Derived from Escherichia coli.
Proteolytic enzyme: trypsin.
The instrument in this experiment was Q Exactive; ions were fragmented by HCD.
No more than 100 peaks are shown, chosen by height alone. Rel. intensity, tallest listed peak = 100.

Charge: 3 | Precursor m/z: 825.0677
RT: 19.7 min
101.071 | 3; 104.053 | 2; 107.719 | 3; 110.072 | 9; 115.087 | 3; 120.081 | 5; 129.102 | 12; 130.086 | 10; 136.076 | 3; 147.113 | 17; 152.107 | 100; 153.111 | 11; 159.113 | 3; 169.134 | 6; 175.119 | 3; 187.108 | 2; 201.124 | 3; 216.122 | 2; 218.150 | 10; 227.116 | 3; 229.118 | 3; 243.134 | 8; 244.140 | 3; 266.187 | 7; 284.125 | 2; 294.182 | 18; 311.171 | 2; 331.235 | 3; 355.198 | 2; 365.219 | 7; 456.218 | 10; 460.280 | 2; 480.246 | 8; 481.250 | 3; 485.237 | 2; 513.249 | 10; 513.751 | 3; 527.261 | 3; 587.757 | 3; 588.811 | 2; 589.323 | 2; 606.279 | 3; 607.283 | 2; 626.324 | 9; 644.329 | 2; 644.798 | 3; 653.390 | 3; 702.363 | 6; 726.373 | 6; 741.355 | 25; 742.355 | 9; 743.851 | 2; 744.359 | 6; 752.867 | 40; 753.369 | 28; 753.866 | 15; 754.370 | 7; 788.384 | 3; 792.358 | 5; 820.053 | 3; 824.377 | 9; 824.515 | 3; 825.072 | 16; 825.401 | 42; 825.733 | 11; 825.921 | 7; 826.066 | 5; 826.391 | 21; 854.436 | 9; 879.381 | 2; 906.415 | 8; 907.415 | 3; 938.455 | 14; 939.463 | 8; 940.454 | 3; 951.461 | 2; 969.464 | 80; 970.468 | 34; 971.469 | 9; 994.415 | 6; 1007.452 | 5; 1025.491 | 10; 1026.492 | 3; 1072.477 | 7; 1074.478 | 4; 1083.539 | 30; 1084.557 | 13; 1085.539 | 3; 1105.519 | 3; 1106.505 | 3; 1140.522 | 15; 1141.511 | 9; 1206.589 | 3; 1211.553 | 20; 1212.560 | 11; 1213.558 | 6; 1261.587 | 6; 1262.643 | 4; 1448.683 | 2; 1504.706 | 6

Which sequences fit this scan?
SRPDAVDLDPK[Crotonyl]ADSPDHEELAK (prob. 99%)

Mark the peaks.
147.113: y1; 218.150: y2; 331.235: y3; 460.280: y4; 589.323: y5; 726.373: y6; 938.455: y8; 1025.491: y9; 513.249: y9^2; 1140.522: y10; 1211.553: y11; 606.279: y11^2; 1504.706: y13; 752.867: y13^2; 456.218: b4; 527.261: b5; 626.324: b6; 741.355: b7; 854.436: b8; 969.464: b9; 485.237: b9^2; 1262.643: b11; 1448.683: b13; 1007.452: b18^2; 129.102: y1-H2O; 130.086: y1-NH3; 201.124: y2-NH3; 743.851: y13-H2O^2; 744.359: y13-NH3^2; 1106.505: y20-H2O^2; 227.116: b2-NH3; 951.461: b9-H2O; 825.072: p^3; 229.118: internal-DL; 243.134: internal-EL; 266.187: internal-PK[Crotonyl]-CO; 284.125: internal-PDA; 294.182: internal-PK[Crotonyl]; 365.219: internal-PK[Crotonyl]A; 480.246: internal-DPK[Crotonyl]A; 110.072: immonium H; 481.250: internal-DPK[Crotonyl]A isotope; 513.751: y9^2 isotope; 742.355: b7 isotope; 753.369: y13^2 isotope; 753.866: y13^2 2nd isotope; 754.370: y13^2 3rd isotope; 825.401: p^3 isotope; 825.733: p^3 2nd isotope; 826.066: p^3 3rd isotope; 939.463: y8 isotope; 970.468: b9 isotope; 971.469: b9 2nd isotope; 1026.492: y9 isotope; 1212.560: y11 isotope; 1213.558: y11 2nd isotope

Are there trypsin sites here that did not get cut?
Count: 0.

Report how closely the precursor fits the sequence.
A theoretical m/z of 825.0662 puts the error at +1.8 ppm.

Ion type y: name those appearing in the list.
y1, y2, y3, y4, y5, y6, y8, y9, y10, y11 and y13.